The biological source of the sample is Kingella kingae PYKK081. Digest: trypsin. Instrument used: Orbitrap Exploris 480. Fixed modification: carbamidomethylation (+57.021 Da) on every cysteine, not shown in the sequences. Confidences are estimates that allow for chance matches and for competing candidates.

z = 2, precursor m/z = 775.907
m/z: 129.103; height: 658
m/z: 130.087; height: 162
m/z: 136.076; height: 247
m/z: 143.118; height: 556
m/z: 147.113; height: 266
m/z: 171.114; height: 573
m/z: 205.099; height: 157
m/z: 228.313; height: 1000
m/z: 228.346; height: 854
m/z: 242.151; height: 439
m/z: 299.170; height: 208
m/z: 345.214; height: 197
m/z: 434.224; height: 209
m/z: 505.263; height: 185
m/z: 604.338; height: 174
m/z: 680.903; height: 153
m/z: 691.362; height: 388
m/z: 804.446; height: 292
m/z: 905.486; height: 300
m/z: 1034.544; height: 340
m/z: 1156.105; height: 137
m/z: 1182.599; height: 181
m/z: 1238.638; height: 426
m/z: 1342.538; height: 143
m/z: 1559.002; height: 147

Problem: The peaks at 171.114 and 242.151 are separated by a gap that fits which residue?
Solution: They sit 71.037 apart, and that matches alanine (A) (residue mass 71.037).

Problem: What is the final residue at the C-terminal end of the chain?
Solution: Residue: lysine (K).

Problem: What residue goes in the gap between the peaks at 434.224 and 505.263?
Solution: Spacing 71.039 -> alanine (A), residue mass 71.037.

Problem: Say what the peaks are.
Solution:
129.103 → y1-H2O
171.114 → b2
143.118 → a2
242.151 → b3
1238.638 → y12
691.362 → y7
1034.544 → y10
905.486 → y9
804.446 → y8
147.113 → y1
434.224 → y4
299.170 → internal VAAG
505.263 → y5
604.338 → y6
130.087 → y1-NH3
205.099 → internal GF

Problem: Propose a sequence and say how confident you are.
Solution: AVAAGFETLSVADATK
Match probability: 99%